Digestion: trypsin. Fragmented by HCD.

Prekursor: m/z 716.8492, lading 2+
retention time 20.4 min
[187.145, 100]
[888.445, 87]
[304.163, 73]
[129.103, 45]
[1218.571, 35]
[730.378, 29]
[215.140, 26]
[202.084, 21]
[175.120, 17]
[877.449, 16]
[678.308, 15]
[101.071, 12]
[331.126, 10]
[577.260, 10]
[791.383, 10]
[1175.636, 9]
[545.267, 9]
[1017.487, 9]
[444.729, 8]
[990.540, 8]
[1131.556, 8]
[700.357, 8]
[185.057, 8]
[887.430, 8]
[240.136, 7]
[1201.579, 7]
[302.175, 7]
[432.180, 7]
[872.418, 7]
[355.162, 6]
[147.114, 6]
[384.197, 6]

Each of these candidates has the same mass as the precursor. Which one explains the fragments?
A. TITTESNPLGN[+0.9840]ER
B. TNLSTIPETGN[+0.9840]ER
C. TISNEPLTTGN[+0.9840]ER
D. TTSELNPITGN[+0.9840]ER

Candidate C: TISNEPLTTGN[+0.9840]ER.

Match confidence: 99%
Fragment matches: y1 (175.120); a2 (187.145); int. SN (202.084); b2 (215.140); b3 (302.175); y2 (304.163); int. SNE (331.126); y8++ (444.729); b5 (545.267); y5 (577.260); y6 (678.308); y7 (791.383); y8 (888.445); y9 (1017.487); y10 (1131.556); y11 (1218.571)